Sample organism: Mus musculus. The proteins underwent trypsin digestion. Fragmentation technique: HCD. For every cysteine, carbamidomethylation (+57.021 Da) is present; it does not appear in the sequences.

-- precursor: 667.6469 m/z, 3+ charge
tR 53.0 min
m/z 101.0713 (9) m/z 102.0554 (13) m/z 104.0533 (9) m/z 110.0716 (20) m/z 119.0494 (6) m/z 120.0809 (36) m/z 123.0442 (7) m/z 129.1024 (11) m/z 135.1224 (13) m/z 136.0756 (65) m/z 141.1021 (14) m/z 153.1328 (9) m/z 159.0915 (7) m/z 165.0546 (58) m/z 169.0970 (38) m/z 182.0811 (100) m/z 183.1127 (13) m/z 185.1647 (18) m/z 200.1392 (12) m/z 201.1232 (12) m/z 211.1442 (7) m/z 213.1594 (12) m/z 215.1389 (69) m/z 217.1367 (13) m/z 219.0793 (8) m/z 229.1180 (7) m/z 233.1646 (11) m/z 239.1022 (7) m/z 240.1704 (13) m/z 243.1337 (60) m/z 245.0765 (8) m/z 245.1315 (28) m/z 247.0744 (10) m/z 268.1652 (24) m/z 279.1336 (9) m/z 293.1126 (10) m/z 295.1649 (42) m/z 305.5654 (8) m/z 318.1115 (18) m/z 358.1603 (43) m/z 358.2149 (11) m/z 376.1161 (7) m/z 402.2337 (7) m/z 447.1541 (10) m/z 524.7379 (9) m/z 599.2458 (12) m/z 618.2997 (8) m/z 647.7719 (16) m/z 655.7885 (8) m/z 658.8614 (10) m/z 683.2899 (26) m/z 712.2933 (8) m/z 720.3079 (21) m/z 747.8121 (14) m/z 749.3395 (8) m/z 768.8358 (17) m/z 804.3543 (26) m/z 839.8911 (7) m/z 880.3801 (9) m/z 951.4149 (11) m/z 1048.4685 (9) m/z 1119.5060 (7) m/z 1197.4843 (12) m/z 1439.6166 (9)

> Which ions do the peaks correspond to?
y1 = 182.0811, y2 = 295.1649, b2 = 243.1337, b3 = 358.1603, b11(2+) = 655.7885, b12 = 1439.6166, b12(2+) = 720.3079, b13(2+) = 768.8358, b14(2+) = 804.3543, a2 = 215.1389, internal-PA-CO = 141.1021, internal-PA = 169.0970, internal-VL-CO = 185.1647, internal-VL = 213.1594, internal-DM-CO = 219.0793, internal-ED = 245.0765, internal-DM = 247.0744, internal-PAV = 268.1652, internal-DMA = 318.1115, internal-EDM = 376.1161, internal-EDMA = 447.1541, imm E = 102.0554, imm M = 104.0533, imm H = 110.0716, imm Y = 136.0756

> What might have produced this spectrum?
IEDMAMMTHLHEPAVLY, probability 98%

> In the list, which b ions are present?
b2, b3, b11, b12, b13 and b14.

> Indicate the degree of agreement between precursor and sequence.
Computed m/z 667.6475, giving -0.9 ppm error.

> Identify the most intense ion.
m/z 182.0811 is y1: the last residue (Y), charge 1+.